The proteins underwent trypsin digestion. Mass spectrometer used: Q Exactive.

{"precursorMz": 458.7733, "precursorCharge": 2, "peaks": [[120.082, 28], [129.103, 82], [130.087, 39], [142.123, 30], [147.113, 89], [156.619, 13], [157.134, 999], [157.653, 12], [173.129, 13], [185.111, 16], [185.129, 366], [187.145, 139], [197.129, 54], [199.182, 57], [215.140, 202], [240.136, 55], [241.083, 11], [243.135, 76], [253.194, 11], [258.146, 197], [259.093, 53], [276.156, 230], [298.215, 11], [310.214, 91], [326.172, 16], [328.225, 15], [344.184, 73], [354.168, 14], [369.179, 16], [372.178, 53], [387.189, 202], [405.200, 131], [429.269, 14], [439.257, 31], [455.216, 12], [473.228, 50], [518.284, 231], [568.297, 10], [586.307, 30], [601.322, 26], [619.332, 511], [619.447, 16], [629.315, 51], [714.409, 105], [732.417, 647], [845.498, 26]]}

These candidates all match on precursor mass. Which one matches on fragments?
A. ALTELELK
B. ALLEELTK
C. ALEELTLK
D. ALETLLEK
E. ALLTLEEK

Candidate E. In terms of matched b and y ions, the counts are 4 for A, 6 for B, 4 for C, 5 for D and 9 for E.

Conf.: firm, 99%
Fragment assignments: y1 147.113 | y2 276.156 | y3 405.200 | y4 518.284 | y5 619.332 | y6 732.417 | y7 845.498 | b2 185.129 | b3 298.215 | y1-18 129.103 | y1-17 130.087 | y2-18 258.146 | y3-18 387.189 | y5-18 601.322 | y6-18 714.409 | a2 157.134 | internal LT-28 187.145 | internal LT-18 197.129 | internal LT 215.140 | internal EE-18 241.083 | internal LE 243.135 | internal EE 259.093 | internal LLT-18 310.214 | internal TLE-18 326.172 | internal LLT 328.225 | internal TLE 344.184 | internal LEE-18 354.168 | internal LEE 372.178 | internal TLEE 473.228